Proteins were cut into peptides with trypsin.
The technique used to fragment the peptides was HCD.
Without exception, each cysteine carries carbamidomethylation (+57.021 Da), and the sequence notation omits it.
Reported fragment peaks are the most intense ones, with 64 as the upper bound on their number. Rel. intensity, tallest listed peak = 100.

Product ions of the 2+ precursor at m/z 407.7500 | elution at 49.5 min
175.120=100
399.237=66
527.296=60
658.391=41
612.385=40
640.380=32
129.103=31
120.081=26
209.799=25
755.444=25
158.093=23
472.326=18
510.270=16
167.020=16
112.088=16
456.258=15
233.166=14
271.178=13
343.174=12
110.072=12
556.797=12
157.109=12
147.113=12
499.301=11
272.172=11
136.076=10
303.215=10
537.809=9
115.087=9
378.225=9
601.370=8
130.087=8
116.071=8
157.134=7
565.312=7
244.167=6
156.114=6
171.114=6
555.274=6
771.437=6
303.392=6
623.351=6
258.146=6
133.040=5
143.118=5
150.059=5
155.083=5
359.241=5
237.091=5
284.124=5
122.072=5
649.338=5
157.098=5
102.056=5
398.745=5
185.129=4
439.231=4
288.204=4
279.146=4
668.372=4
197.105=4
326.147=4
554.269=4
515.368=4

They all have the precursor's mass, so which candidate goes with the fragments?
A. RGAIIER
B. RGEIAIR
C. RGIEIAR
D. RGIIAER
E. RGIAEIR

Answer: B

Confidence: firm
Marked peaks: 175.120 (y1), 399.237 (p-NH3^2+), 527.296 (b5), 658.391 (y6), 612.385 (a6), 640.380 (b6), 158.093 (y1-NH3), 472.326 (y4), 510.270 (b5-NH3), 112.088 (immonium R-NH3), 456.258 (b4), 271.178 (y2-NH3), 343.174 (b3), 157.109 (y1-H2O), 499.301 (a5), 601.370 (y5), 157.134 (int. IA-CO), 623.351 (b6-NH3), 359.241 (y3), 102.056 (immonium E), 398.745 (p-H2O^2+), 185.129 (int. IA), 439.231 (b4-NH3), 288.204 (y2), 197.105 (b2-NH3), 326.147 (b3-NH3)